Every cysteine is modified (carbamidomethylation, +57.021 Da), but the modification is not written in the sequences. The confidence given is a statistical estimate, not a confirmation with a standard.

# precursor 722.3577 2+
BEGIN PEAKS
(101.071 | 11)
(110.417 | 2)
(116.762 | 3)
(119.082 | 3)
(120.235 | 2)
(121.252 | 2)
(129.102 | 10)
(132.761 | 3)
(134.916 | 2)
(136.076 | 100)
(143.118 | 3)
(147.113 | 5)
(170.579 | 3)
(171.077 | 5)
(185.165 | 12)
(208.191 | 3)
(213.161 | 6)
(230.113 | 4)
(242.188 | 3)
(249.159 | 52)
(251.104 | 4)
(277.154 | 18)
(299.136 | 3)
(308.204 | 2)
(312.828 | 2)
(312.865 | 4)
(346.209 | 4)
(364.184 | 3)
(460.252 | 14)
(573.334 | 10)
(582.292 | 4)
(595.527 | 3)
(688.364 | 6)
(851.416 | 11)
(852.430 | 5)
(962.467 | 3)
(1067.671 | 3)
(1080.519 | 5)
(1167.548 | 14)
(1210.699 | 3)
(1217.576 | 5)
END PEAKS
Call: IYSTQYDINAQK, secure, 99%
Matched intensity: 76%
Cleavages seen: 8 of 11
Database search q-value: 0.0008
Precursor neutral mass: 1442.701 Da
Residues the ladder does not order: I1-Y2, T4-Q5, A10-Q11
Matched peaks: imm(Y) 136.076; a2+ 249.159; b2+ 277.154; y4+ 460.252; y10+ 1167.548; imm(Q) 101.071; y7+ 851.416; y1-H2O+ 129.102; y5+ 573.334; y6+ 688.364; y1+ 147.113; y9+ 1080.519; y3+ 346.209; int(TQ) 230.113; int(YS) 251.104; y8-NH3+ 962.467; b3+ 364.184

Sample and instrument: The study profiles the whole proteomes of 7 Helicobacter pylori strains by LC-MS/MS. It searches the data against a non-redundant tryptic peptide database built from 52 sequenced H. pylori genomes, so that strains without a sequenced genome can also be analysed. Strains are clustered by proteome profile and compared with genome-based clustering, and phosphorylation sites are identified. The sample: organism: Helicobacter pylori. Digestion of the proteins employed trypsin.